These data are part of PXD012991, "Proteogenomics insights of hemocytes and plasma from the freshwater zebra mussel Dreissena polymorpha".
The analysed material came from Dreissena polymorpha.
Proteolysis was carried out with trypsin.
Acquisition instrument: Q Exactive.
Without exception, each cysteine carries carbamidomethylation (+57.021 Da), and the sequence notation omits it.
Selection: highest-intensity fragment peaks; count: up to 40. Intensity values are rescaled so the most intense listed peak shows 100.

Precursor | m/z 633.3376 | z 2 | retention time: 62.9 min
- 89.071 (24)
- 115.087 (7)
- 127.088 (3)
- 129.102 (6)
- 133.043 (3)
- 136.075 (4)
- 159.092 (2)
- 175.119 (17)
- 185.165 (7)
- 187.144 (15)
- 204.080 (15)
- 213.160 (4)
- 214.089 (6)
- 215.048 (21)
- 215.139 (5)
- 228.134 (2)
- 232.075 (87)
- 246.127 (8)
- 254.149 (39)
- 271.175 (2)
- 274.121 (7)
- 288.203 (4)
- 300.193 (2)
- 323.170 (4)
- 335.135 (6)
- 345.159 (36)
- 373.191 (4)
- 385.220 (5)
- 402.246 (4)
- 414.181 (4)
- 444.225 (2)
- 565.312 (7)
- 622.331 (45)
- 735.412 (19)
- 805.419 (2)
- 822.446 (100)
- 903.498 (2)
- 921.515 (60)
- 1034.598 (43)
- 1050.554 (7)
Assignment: ACLVSLGYNIR [99%]
Chemical formula: C55H92N16O16S
Error: +0.7 ppm
Explained intensity: 78%
Backbone bonds with an ion: 9 of 10
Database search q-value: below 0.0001
Organism: Dreissena polymorpha
Labelled peaks: 822.446 y(7) | 232.075 b(2) | 921.515 y(8) | 622.331 y(5) | 1034.598 y(9) | 345.159 b(3) | 735.412 y(6) | 175.119 y(1) | 204.080 a(2) | 246.127 internal CL-CO | 185.165 internal LV-CO | 565.312 y(4) | 274.121 internal CL | 335.135 internal GYN | 385.220 y(3)-NH3 | 402.246 y(3) | 288.203 y(2) | 373.191 internal CLV | 213.160 internal LV | 136.075 immonium Y | 133.043 immonium C(cam) | 271.175 y(2)-NH3 | 805.419 y(7)-NH3 | 444.225 b(4) | 228.134 internal NI | 903.498 y(8)-H2O | 300.193 internal LVS